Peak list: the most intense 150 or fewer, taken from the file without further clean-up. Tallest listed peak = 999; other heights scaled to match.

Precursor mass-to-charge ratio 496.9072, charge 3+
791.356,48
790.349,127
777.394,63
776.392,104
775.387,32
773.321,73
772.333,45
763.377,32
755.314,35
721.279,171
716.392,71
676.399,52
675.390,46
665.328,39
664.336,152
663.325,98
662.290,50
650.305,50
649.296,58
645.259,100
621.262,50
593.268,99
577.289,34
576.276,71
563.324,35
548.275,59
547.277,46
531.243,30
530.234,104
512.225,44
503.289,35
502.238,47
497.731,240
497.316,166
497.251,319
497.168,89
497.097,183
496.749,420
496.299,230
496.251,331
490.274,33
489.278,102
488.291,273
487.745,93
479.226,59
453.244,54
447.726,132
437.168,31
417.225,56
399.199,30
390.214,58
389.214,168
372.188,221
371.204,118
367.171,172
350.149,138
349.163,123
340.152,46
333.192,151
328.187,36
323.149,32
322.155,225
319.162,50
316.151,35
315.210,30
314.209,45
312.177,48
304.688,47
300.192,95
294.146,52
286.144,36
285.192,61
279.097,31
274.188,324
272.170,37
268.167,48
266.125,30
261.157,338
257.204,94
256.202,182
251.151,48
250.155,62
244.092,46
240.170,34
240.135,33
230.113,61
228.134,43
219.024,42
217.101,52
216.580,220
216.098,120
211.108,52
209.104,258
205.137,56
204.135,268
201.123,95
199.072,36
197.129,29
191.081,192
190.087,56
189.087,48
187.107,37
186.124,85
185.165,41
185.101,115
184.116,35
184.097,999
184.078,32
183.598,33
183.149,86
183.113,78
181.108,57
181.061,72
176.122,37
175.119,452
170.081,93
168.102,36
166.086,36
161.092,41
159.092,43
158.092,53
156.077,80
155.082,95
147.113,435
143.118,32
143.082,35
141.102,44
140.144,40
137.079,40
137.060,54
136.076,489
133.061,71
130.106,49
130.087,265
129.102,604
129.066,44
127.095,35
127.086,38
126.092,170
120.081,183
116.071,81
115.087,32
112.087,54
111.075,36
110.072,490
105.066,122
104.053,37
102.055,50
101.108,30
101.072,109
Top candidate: HAGTYDQK(succ)VQGGK
Chance of being right: 99%
Modified residues: succinylation on K8
Calculated monoisotopic mass: 1487.7005 Da
Precursor error: -0.5 ppm
From protein: Tubulin polymerization-promoting protein (Tppp, Q7TQD2)
Taxon: Mus musculus
Order not shown by the fragments: H1-A2
Matched peaks: 101.072: immonium Q | 101.108: immonium K | 110.072: immonium H | 111.075: immonium H isotope | 129.102: y1-H2O | 130.087: y1-NH3 | 130.106: y1-H2O isotope | 136.076: immonium Y | 137.079: immonium Y isotope | 147.113: y1 | 181.108: a2 | 186.124: y2-H2O | 187.107: y2-NH3 | 204.135: y2 | 205.137: y2 isotope | 209.104: b2 | 230.113: internal AGT | 261.157: y3 | 266.125: b3 | 349.163: b4-H2O | 367.171: b4 | 371.204: y4-H2O | 372.188: y4-NH3 | 389.214: y4 | 390.214: y4 isotope | 437.168: internal GTYD | 488.291: y5 | 502.238: a5 | 512.225: b5-H2O | 530.234: b5 | 531.243: b5 isotope | 645.259: b6 | 716.392: y6 | 755.314: b7-H2O | 773.321: b7

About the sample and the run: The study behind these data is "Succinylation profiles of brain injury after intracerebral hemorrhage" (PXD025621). Source species: Mus musculus. Sample conditions: strain: C57BL/6; material: brain tissue; treatment: sham (saline injection); time: 3 days after surgery; extract: succinyllysine-enriched peptides. enzyme=trypsin. These are HCD spectra acquired on Q Exactive HF.